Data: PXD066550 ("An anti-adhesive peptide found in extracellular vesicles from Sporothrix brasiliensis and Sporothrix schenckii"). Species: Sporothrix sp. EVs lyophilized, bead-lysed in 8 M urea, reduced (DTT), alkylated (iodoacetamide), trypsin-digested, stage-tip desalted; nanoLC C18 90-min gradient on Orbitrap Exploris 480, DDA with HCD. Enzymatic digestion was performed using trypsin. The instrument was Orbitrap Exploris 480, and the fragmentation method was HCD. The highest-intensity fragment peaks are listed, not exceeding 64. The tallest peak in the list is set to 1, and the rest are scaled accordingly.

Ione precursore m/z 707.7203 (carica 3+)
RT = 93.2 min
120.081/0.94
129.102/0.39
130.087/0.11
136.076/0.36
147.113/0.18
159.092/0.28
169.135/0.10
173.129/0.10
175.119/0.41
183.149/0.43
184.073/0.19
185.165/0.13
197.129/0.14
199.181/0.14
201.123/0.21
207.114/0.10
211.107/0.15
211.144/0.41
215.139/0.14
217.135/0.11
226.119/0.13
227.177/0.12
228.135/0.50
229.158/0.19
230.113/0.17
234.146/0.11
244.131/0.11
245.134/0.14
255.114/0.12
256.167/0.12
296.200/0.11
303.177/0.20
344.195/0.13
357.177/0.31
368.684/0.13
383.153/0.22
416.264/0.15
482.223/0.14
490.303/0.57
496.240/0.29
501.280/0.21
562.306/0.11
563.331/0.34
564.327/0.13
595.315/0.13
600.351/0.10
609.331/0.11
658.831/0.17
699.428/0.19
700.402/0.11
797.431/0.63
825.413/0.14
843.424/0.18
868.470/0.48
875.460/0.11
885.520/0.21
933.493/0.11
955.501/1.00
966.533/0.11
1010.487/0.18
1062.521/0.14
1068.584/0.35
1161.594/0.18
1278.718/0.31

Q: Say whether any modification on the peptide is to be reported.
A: None to report.

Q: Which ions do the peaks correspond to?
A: F immonium = 120.081, int(LS-CO) = 173.129, y(1) = 175.119, int(PL-CO) = 183.149, int(LL-CO) = 199.181, int(LS) = 201.123, b(2)-NH3 = 211.107, int(PL) = 211.144, int(LL) = 227.177, b(2) = 228.135, y(3) = 303.177, b(3) = 357.177, y(4) = 416.264, y(5) = 563.331, y(7) = 797.431, b(9)-H2O = 825.413, b(9) = 843.424, y(8) = 868.470, y(9) = 955.501, y(10) = 1068.584, y(12) = 1278.718

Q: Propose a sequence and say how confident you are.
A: VQEIGASSAPLLSASFFIGAR
Estimated confidence: firm

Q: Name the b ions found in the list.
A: b2, b3 and b9.